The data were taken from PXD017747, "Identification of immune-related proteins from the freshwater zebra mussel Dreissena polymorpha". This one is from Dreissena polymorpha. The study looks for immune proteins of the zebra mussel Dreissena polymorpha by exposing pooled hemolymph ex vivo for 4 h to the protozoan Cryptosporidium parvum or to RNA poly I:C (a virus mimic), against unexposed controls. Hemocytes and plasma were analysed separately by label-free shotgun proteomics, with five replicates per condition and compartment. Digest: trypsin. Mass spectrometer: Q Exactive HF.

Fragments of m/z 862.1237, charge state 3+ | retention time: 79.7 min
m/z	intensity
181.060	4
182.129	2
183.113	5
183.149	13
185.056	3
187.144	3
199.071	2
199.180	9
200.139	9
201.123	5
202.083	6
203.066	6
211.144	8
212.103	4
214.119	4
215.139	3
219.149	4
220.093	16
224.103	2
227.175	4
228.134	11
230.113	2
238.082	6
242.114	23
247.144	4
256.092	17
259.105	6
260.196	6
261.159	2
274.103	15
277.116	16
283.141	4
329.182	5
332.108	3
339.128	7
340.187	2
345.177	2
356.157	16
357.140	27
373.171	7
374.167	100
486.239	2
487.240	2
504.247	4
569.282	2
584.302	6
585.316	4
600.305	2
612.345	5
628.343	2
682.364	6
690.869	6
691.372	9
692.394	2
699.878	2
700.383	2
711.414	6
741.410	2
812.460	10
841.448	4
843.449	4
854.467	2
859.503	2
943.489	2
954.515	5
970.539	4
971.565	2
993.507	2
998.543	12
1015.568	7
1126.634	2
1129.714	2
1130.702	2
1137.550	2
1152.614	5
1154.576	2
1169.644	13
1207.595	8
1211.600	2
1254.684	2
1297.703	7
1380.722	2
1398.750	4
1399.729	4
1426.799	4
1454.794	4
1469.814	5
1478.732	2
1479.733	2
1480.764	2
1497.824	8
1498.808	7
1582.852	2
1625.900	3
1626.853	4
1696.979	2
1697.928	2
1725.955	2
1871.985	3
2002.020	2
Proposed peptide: IINDRVTWK[Carbamyl]QTVQVFEPLPGSN
Estimated confidence: probable
Modified residues: carbamylation on K9 | Formula: C116H182N32O35 | Precursor mass error: +1.8 ppm | Bond coverage: 13 of 21 | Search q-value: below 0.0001 | Source protein: Cystatin (DPMN_056876, A0A9D4CTD3) | Observed mass: 2583.349 Da
Assignments: 183.113: int. VT-H2O, 183.149: int. PL-CO, 199.180: a2, 200.139: int. IN-CO, 201.123: int. VT, 202.083: y2-H2O, 203.066: y2-NH3, 211.144: int. PL, 212.103: int. QT-H2O, 219.149: int. VF-CO, 220.093: y2, 224.103: int. PGS-H2O, 227.175: b2, 228.134: int. IN, 230.113: int. QT, 242.114: int. PGS, 247.144: int. VF, 259.105: y3-H2O, 277.116: y3, 329.182: int. QTV, 340.187: int. EPL, 356.157: y4-H2O, 357.140: y4-NH3, 374.167: y4, 504.247: int. QVFE, 584.302: y6, 612.345: b5, 690.869: b11-H2O 2+, 691.372: b11-NH3 2+, 699.878: b11 2+, 700.383: b11 2+ M+1, 711.414: b6, 812.460: b7, 854.467: b14-NH3 2+, 998.543: b8, 1152.614: b9-NH3, 1169.644: b9, 1297.703: b10, 1380.722: b11-H2O, 1398.750: b11, 1469.814: a12, 1497.824: b12